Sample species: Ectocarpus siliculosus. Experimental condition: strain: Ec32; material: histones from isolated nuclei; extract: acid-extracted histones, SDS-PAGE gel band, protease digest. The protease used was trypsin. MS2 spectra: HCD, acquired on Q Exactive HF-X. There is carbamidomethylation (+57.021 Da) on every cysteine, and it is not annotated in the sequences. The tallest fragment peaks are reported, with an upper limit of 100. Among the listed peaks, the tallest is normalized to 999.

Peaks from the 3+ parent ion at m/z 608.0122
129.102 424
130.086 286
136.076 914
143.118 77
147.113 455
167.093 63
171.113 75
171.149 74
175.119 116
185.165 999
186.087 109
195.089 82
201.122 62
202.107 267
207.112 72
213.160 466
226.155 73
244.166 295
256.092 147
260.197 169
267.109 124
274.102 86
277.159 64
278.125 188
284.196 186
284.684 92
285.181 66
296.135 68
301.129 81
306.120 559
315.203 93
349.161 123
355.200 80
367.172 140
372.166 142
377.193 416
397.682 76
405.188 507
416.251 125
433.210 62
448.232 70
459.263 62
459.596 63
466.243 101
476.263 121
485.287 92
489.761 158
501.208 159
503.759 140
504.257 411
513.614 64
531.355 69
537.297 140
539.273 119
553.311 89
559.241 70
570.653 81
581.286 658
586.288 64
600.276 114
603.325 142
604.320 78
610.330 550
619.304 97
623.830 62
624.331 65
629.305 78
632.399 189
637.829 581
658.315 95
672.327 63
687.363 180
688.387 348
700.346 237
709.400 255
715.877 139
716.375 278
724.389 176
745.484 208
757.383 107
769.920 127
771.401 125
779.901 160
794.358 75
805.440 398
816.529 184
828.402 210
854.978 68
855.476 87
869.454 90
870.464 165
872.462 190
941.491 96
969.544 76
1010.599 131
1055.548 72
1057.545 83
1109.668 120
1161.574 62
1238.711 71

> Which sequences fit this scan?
{"LVAYHEVGHALTGTLLK": "confident, 99%"}

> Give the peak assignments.
y1-H2O at 129.10; y1-NH3 at 130.09; imm(Y) at 136.08; y1 at 147.11; a2 at 185.17; b2 at 213.16; y2 at 260.20; b3 at 284.20; int AYH at 372.17; int AYHE at 501.21; b9²⁺ at 503.76; y14³⁺ at 513.61; y5 at 531.36; y15³⁺ at 537.30; b10²⁺ at 539.27; y6 at 632.40; y13²⁺ at 688.39; b14-H2O²⁺ at 716.38; y7 at 745.48; y14²⁺ at 769.92; y15²⁺ at 805.44; y16²⁺ at 854.98; y16²⁺ iso1 at 855.48; b8 at 869.45; y10 at 1010.60; y11 at 1109.67; y12 at 1238.71